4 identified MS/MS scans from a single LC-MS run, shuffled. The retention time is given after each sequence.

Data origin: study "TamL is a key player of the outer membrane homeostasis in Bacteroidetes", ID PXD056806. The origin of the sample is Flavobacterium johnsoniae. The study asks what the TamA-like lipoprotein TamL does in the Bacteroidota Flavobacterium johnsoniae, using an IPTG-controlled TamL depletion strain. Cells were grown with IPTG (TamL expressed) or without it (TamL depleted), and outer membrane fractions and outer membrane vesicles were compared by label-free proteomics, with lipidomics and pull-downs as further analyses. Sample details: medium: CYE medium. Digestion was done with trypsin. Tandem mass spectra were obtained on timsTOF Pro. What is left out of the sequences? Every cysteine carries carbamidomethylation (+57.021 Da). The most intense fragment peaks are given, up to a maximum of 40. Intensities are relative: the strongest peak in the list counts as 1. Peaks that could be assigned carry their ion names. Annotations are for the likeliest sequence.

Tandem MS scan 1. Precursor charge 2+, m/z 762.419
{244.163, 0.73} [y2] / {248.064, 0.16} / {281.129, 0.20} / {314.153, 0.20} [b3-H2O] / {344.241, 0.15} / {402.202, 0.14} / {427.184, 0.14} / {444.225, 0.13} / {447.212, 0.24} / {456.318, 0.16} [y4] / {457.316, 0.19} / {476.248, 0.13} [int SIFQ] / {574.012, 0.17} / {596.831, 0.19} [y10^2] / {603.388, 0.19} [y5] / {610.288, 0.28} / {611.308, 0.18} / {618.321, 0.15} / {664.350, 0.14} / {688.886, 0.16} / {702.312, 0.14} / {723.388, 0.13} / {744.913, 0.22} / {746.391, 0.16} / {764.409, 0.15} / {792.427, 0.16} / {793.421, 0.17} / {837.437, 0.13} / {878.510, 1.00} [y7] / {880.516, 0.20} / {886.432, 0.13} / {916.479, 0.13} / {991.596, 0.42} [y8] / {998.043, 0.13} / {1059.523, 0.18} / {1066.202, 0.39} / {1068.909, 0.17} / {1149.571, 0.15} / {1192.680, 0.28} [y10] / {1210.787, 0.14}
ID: MSINSIFQFLVPK, probability 99%
Eluted at 85.2 min

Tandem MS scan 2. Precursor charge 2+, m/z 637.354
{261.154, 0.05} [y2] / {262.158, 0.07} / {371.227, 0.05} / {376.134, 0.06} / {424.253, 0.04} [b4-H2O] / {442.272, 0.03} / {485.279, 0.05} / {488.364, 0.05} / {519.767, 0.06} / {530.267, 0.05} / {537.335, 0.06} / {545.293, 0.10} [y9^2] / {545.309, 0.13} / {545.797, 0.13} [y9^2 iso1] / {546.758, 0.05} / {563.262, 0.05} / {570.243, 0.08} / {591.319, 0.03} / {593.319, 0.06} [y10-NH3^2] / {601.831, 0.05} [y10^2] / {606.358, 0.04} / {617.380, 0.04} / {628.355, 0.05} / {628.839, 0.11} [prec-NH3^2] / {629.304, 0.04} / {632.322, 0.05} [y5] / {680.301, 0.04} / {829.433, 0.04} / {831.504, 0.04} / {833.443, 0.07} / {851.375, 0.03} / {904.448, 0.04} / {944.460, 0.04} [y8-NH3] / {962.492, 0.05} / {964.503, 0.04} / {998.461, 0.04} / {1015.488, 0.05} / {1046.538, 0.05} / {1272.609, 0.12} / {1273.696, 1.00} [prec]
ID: ALKESLEELKN, probability 99%
Eluted at 32.2 min

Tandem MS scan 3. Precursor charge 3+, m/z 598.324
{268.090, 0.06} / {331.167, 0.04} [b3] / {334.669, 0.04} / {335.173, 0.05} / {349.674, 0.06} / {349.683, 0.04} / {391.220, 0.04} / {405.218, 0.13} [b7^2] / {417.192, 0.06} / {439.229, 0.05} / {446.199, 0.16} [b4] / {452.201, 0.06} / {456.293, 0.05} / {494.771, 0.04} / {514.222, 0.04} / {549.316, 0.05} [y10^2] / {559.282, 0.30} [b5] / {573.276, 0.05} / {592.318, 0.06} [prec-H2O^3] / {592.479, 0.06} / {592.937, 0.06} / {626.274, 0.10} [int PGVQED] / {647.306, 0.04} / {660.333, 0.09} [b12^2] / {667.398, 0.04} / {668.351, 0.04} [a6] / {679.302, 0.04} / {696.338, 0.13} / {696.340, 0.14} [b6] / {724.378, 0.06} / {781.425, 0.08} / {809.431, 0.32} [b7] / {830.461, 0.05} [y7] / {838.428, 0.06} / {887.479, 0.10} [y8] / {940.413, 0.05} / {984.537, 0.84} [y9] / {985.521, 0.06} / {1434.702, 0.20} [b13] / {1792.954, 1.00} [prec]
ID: SRSDIHLPGVQEDLVK, probability 99%
Eluted at 53.3 min

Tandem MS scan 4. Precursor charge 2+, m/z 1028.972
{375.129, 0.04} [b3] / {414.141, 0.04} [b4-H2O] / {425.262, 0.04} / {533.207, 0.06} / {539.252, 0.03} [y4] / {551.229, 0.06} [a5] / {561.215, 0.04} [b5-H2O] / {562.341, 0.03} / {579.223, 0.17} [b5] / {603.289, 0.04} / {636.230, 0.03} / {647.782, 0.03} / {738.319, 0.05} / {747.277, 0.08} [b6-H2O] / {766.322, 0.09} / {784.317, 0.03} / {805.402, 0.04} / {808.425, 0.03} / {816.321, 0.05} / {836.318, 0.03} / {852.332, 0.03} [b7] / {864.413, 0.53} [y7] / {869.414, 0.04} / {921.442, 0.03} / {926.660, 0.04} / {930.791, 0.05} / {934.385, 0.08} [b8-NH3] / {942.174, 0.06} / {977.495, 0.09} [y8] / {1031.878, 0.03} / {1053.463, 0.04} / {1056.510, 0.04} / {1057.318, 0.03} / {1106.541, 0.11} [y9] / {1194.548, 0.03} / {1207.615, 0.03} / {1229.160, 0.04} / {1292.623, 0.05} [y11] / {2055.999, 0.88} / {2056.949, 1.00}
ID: ENMGFWSVELPEVDYNK, probability 99%
Eluted at 77.8 min